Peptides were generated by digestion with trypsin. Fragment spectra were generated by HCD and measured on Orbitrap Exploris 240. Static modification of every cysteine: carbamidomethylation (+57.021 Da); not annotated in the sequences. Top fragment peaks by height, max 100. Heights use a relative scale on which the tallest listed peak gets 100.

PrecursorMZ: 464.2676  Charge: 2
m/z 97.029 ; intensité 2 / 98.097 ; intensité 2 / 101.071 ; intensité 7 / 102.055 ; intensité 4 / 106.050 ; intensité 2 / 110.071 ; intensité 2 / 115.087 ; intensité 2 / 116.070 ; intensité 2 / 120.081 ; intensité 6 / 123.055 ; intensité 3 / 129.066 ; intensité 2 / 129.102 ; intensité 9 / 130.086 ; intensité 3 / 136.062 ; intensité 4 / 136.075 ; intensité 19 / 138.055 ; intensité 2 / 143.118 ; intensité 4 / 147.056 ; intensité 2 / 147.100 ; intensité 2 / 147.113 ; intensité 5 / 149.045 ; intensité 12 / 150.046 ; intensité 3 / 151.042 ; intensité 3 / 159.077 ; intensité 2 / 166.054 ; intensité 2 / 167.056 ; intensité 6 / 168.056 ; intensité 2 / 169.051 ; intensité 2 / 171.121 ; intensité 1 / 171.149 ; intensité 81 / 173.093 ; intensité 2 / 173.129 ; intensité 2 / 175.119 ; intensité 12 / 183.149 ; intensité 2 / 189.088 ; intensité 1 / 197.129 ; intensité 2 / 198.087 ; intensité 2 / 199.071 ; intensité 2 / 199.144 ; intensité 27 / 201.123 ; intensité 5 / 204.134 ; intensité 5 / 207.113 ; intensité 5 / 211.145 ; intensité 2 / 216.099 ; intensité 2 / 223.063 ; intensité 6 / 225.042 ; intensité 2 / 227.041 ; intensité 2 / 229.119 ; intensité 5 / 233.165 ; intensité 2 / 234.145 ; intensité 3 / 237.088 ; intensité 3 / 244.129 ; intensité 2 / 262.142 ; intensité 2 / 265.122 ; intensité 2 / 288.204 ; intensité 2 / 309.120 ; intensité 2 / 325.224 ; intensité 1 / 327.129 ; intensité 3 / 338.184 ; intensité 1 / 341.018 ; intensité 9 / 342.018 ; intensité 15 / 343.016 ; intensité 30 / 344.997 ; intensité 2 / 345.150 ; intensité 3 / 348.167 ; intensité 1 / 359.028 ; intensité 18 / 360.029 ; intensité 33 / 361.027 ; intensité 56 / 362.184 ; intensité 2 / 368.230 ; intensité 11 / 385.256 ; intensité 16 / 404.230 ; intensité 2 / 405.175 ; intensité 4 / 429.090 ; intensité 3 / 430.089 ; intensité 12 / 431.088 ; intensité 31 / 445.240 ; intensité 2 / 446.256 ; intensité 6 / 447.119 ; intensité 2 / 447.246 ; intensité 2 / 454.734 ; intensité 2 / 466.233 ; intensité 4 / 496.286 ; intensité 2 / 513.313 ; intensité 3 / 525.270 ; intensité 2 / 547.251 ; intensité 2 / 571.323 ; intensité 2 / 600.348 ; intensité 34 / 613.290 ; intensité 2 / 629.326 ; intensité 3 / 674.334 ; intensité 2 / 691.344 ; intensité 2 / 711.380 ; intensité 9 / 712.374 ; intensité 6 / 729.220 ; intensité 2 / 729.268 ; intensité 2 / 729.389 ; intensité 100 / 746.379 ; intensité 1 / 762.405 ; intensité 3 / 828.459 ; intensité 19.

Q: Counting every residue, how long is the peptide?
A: Peptide length = 8 residues.

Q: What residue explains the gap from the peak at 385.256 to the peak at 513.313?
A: Delta = 128.057; match: glutamine (Q) (residue mass 128.059).

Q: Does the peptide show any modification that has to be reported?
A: No.

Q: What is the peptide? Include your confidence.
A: VVESQPLR - 0.99

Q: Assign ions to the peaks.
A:
m/z 175.12: y1
m/z 288.20: y2
m/z 385.26: y3
m/z 513.31: y4
m/z 600.35: y5
m/z 729.39: y6
m/z 828.46: y7
m/z 199.14: b2
m/z 368.23: y3-NH3
m/z 496.29: y4-NH3
m/z 711.38: y6-H2O
m/z 525.27: b5-H2O
m/z 171.15: a2
m/z 183.15: int PL-CO
m/z 198.09: int SQ-H2O
m/z 201.12: int VE-CO
m/z 211.15: int PL
m/z 216.10: int SQ
m/z 229.12: int VE
m/z 101.07: immonium Q
m/z 102.06: immonium E

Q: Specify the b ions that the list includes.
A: b2.

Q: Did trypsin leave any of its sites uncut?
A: Zero.